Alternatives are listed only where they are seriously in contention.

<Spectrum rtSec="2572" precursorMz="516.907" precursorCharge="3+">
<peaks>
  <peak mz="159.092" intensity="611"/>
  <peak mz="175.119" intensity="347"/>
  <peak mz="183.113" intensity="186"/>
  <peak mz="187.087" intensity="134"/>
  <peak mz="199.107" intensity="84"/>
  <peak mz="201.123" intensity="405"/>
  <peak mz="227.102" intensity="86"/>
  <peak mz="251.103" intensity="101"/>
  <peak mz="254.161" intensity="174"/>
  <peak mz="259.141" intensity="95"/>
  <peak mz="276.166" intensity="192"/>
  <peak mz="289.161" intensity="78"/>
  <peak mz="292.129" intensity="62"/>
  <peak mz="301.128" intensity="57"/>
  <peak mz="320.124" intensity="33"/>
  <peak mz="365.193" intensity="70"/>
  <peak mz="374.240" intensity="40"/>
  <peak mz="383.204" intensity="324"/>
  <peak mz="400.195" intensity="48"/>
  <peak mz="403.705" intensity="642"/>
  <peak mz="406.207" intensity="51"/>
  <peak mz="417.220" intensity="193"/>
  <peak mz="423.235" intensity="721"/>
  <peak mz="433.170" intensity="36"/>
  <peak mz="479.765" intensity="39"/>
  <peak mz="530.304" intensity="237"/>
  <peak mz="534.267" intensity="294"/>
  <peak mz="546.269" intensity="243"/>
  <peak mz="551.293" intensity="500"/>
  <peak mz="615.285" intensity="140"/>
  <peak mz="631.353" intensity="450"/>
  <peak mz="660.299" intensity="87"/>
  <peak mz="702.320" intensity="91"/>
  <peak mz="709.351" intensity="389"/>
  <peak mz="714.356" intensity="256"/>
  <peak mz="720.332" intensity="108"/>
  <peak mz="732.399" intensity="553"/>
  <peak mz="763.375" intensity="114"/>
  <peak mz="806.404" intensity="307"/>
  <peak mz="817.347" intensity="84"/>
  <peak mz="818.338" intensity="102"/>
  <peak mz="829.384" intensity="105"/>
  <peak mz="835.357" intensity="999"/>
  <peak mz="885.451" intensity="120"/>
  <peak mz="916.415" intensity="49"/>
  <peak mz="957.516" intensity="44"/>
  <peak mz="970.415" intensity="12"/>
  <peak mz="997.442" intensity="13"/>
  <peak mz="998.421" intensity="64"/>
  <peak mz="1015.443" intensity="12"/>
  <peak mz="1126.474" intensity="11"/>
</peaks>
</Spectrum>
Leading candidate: RPEYSSDYQFTR (prob. 99%)
Elemental formula: C68H97N19O23 | Calculated mass: 1547.7005 Da | Source protein: Alpha-2-macroglobulin isoform X1 (LOC106612540, A0ABM3FAX4) | Location: 443-454 | Protein's organism: Salmo salar | Observed mass: 1547.699 Da | Stretches of unproven order: R1-P2
Peak annotations:
  175.119 y1+
  199.107 int(PE-CO)
  227.102 int(PE)
  251.103 int(YS)
  254.161 b2+
  259.141 y2-NH3+
  276.166 y2+
  292.129 int(YQ)
  365.193 b3-H2O+
  383.204 b3+
  406.207 y3-NH3+
  423.235 y3+
  534.267 y4-NH3+
  546.269 b4+
  551.293 y4+
  615.285 b5-H2O+
  702.320 b6-H2O+
  714.356 y5+
  720.332 b6+
  817.347 b7-H2O+
  818.338 b7-NH3+
  829.384 y6+
  835.357 b7+
  916.415 y7+
  998.421 b8+
  1126.474 b9+
Likely also present: GGWTTIQNR, charge 2, m/z 516.76; its peaks: y2+ 289.161, b3+ 301.128, y3+ 417.220, y4+ 530.304, y5+ 631.353, y6+ 732.399

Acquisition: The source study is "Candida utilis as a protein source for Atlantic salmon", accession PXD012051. The sample comes from Salmo salar. The sample: material: blood plasma. Proteins were cut into peptides with trypsin. Measured on Q Exactive.